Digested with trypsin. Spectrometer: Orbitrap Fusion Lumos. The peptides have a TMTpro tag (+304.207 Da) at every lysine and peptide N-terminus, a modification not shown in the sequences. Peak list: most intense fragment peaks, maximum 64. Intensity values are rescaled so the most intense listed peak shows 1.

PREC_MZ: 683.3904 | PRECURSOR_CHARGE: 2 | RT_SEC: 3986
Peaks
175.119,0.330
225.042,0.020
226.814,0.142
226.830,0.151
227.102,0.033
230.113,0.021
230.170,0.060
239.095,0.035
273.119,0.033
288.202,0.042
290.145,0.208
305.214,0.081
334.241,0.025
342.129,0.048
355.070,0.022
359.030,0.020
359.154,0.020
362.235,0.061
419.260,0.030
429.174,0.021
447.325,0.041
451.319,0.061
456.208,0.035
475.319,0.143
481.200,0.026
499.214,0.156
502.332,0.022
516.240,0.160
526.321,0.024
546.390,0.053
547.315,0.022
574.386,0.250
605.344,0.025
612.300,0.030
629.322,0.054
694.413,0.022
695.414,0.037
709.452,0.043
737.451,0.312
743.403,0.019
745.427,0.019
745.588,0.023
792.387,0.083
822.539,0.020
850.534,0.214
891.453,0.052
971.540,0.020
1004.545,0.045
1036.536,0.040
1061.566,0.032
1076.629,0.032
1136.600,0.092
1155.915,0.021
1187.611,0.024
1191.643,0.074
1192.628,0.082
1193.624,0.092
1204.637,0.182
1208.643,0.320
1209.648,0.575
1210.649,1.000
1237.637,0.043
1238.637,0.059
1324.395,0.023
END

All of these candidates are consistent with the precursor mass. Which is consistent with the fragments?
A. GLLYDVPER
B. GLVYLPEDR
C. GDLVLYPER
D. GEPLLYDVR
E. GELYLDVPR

Selected: B, GLVYLPEDR.

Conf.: very high, 99%
Fragment assignments: y_1 +R 175.119 | y_2 +D 290.145 | y_4 +PE 516.240 | y_5 +L 629.322 | y_6 +Y 792.387 | y_7 +V 891.453 | y_8 +L 1004.545 | b_1 +G 362.235 | b_2 +L 475.319 | b_3 +V 574.386 | b_4 +Y 737.451 | b_5 +L 850.534 | b_7 +PE 1076.629 | y_2-NH3 273.119 | y_4-NH3 499.214 | y_5-NH3 612.300 | a_1 334.241 | a_2 447.325 | a_3 546.390 | a_4 709.452 | a_5 822.539 | int. PED 342.129 | whole tag 305.214